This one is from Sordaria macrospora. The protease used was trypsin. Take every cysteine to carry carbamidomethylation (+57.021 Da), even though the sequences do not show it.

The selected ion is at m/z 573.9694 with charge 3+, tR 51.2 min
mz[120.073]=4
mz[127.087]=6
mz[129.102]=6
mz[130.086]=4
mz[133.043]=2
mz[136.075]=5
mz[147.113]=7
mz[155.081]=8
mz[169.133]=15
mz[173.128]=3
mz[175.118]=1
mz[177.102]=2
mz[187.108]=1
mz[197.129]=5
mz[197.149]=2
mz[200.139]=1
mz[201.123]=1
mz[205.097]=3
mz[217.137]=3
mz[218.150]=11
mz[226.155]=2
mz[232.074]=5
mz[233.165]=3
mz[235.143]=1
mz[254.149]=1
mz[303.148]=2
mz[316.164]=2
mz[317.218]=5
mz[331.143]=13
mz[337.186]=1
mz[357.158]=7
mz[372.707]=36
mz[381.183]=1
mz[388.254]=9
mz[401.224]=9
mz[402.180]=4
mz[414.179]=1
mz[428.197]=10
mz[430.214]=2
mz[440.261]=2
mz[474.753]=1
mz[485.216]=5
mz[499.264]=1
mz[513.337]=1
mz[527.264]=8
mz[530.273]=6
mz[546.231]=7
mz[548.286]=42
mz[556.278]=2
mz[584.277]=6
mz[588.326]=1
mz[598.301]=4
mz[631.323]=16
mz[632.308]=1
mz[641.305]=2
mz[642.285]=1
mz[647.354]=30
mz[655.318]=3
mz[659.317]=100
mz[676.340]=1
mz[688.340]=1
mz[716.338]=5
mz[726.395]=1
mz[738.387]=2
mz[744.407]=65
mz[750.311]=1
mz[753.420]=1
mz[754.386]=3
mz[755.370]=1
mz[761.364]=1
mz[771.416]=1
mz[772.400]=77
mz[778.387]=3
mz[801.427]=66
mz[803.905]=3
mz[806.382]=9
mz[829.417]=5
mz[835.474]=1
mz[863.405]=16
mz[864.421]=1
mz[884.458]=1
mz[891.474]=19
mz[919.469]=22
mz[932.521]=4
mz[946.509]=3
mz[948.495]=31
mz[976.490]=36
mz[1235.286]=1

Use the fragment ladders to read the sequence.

The neutral mass of the precursor (m/z 573.9694, 3+) is 1718.886 Da.

y series, reading in from the C-terminus, initial value water plus a proton (19.018):
y1 147.113: +128.095 = K
y2 218.150: +71.037 = A
y3 317.218: +99.068 = V
y4 388.254: +71.036 = A
y5 548.286: +160.032 = C(+57.02)
y6 647.354: +99.068 = V
y7 744.407: +97.053 = P
y8 801.427: +57.020 = G
y9 948.495: +147.068 = F
Mass difference, last y ion to MH+: 771.40 = a stretch that the mass alone does not identify

Reading from the N-terminal end, the b series starts at a proton (1.007):
b? 530.273: +529.266 = a stretch that the mass alone does not identify
b? 659.317: +129.044 = E
b? 772.400: +113.083 = L/I
b? 919.469: +147.069 = F
b? 976.490: +57.021 = G

What the steps support is {529.266}ELFGPVCAVAK; they leave the rest open. L stands for leucine or isoleucine, which have the same mass.

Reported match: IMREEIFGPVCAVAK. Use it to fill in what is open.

- IMRE: calculated 529.268, observed 529.266
The peptide's calculated mass is 1718.885 Da.

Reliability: 99%
Peak annotations: 147.113: y(1)+, 218.150: y(2)+, 317.218: y(3)+, 388.254: y(4)+, 548.286: y(5)+, 647.354: y(6)+, 744.407: y(7)+, 372.707: y(7)++, 801.427: y(8)+, 948.495: y(9)+, 474.753: y(9)++, 738.387: y(13)++, 803.905: y(14)++, 530.273: b(4)+, 659.317: b(5)+, 772.400: b(6)+, 919.469: b(7)+, 976.490: b(8)+, 129.102: y(1)-H2O+, 130.086: y(1)-NH3+, 200.139: y(2)-H2O+, 641.305: b(5)-H2O+, 642.285: b(5)-NH3+, 754.386: b(6)-H2O+, 755.370: b(6)-NH3+, 778.387: b(14)-H2O++, 217.137: a(2)+, 631.323: a(5)+, 891.474: a(7)+, 127.087: internal GP-CO, 155.081: internal GP, 169.133: internal PV-CO, 177.102: internal FG-CO, 197.129: internal PV, 205.097: internal FG, 232.074: internal CA, 254.149: internal GPV, 331.143: internal VCA, 357.158: internal PVC, 402.180: internal CAVA, 414.179: internal GPVC, 428.197: internal PVCA, 430.214: internal VCAV, 527.264: internal PVCAV, 546.231: internal MREE, 598.301: internal PVCAVA, 133.043: C(cam) immonium